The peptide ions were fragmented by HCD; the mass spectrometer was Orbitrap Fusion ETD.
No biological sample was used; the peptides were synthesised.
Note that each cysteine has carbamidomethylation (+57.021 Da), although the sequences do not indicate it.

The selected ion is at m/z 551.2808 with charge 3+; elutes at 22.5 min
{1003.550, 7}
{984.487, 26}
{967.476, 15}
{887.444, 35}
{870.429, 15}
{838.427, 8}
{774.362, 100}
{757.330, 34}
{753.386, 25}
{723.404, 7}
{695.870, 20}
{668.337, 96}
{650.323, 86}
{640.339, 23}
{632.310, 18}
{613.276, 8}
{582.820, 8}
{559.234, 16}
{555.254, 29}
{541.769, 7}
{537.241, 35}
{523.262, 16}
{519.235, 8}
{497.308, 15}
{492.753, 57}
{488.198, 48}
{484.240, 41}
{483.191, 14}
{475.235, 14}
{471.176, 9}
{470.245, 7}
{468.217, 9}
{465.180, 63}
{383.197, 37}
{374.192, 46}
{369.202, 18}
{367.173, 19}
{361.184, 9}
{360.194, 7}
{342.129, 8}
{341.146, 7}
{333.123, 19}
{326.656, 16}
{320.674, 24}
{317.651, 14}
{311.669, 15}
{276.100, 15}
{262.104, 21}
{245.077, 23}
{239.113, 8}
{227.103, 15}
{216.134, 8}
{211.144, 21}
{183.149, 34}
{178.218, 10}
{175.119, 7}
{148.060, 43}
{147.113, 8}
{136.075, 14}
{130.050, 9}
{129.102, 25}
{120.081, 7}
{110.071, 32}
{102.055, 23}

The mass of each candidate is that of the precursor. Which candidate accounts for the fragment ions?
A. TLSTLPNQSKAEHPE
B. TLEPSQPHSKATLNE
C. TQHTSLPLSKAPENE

Choice C, TQHTSLPLSKAPENE. Ion matches (b and y): 1 for A, 4 for B and 15 for C.

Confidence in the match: 99%
Marked peaks: y1 +E (148.060), y2 +N (262.104), y4 +PE (488.198), y5 +A (559.234), y7 +SK (774.362), y8 +L (887.444), y9 +P (984.487), y9 2+ (492.753), b3 +TQH (367.173), b4 +T (468.217), b5 +S (555.254), b6 +L (668.337), b7 2+ +P (383.197), b11 2+ (582.820), b13 2+ +PE (695.870), y1-H2O (130.050), y2-NH3 (245.077), y4-NH3 (471.176), y7-NH3 (757.330), y8-NH3 (870.429), y9-NH3 (967.476), y9-NH3 2+ (484.240), b5-H2O (537.241), b6-H2O (650.323), b7-H2O 2+ (374.192), a6 (640.339), internal LP-CO (183.149), internal LP (211.144), internal SK (216.134), internal PE (227.103), internal HT (239.113), internal PEN (341.146), internal PLSKA (497.308), Imm-E (102.055), Imm-H (110.071)